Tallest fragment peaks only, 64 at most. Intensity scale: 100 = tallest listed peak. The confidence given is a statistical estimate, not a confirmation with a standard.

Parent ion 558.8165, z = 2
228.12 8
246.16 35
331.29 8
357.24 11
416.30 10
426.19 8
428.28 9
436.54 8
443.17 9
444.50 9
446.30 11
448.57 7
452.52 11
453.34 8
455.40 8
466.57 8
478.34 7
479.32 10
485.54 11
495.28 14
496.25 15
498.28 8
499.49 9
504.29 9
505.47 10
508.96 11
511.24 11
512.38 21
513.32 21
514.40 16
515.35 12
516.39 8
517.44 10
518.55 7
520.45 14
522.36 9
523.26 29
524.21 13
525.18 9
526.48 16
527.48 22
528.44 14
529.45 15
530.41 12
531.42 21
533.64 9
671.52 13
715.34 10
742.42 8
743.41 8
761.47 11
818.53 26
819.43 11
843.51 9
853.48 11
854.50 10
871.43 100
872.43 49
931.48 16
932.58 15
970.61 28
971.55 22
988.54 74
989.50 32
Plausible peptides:
* KGLGSEVAEVK (0.99)
Chemical formula: C48H85N13O17
Precursor error: -0.2 ppm
Bonds covered: 8 of 10
Observed mass: 1115.618 Da
Identified fragments: 246.16 = y(2)+, 446.30 = y(4)+, 761.47 = y(7)+, 818.53 = y(8)+, 931.48 = y(9)+, 988.54 = y(10)+, 671.52 = b(7)+, 742.42 = b(8)+, 871.43 = b(9)+, 970.61 = b(10)+, 228.12 = y(2)-H2O+, 357.24 = y(3)-H2O+, 428.28 = y(4)-H2O+, 426.19 = b(5)-NH3+, 853.48 = b(9)-H2O+, 819.43 = y(8)+ M+1, 872.43 = b(9)+ M+1, 989.50 = y(10)+ M+1

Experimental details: The biological material was derived from Trypanosoma cruzi Dm28c. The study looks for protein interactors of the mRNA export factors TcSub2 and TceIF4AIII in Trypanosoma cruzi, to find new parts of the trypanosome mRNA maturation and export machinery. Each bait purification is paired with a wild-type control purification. Sample details: strain: Dm28c; genotype: wild type. Proteins were digested with trypsin. Instrument = LTQ Orbitrap XL ETD. Fragment masses are of low resolution, good to about 0.5 m/z.